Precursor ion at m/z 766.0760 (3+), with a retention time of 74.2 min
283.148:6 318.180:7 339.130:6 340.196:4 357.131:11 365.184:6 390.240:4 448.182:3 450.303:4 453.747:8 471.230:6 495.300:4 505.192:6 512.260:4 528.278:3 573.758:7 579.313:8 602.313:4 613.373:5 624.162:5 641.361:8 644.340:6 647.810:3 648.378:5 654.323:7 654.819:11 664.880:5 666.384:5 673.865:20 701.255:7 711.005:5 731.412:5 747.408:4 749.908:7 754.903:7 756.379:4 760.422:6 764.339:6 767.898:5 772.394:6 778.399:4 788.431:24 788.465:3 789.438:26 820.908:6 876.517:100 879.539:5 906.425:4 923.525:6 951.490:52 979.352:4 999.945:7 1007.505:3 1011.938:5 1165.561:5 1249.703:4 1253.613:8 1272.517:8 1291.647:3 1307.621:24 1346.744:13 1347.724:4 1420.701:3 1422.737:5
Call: RLEELFYPGDSIPLYLDKK
Certainty: 90%
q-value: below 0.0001 | Protein match: UvrABC system protein C (uvrC, A5FM03) | Protein positions: 493-511 | Protein's organism: Flavobacterium johnsoniae | Observed mass: 2295.206 Da | Stretches of unproven order: R1-E4, P8-S11, P13-L14, Y15-L16, D17-K19
Interpreted peaks: 390.240 -> y3 +DKK; 666.384 -> y5 +YL; 876.517 -> y7 +PL; 495.300 -> y8^2 +I; 754.903 -> y13^2; 528.278 -> b4; 641.361 -> b5 +L; 788.431 -> b6 +F; 951.490 -> b7 +Y; 1307.621 -> b11; 654.323 -> b11^2; 1420.701 -> b12 +I; 648.378 -> y5-18; 654.819 -> b11^2+i

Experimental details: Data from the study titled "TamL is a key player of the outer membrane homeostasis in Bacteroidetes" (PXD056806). Taxon: Flavobacterium johnsoniae. Sample details: medium: CYE medium. Digestion: trypsin. The instrument in this experiment was timsTOF Pro.